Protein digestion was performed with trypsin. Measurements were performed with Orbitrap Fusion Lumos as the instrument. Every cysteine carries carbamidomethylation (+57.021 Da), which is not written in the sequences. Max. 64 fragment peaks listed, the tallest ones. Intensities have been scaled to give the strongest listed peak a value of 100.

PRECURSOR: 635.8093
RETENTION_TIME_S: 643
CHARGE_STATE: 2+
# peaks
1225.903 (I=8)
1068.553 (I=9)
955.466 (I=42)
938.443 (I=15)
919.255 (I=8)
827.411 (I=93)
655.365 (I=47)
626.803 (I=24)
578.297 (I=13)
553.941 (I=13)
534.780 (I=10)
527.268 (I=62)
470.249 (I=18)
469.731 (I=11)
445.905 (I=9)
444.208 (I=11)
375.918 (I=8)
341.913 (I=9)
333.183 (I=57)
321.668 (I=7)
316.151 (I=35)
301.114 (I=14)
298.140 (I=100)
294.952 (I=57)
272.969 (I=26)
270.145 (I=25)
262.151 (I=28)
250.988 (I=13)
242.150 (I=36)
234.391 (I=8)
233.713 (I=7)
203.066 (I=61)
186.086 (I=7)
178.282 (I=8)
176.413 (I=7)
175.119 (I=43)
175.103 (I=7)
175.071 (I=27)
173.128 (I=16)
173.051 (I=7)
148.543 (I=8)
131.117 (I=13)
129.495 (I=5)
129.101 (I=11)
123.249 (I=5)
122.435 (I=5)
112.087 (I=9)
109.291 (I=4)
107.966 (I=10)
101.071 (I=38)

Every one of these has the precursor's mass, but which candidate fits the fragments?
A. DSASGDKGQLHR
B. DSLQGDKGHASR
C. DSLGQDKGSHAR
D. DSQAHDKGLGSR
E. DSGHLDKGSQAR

B, namely DSLQGDKGHASR. The counts of b and y ions that match are 5 for A, 13 for B, 10 for C, 6 for D and 5 for E.

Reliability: confident
Fragment annotation:
298.140,b3-H2O
827.411,y8
527.268,y5
203.066,b2
655.365,y6
175.119,y1
955.466,y9
101.071,immonium Q
242.150,internal LQ
316.151,b3
262.151,y2
175.071,a2
626.803,parent-H2O^2+
470.249,y4
301.114,internal QGD
578.297,y11^2+
444.208,b4
534.780,y10^2+
112.087,immonium R-NH3
1068.553,y10
186.086,internal QG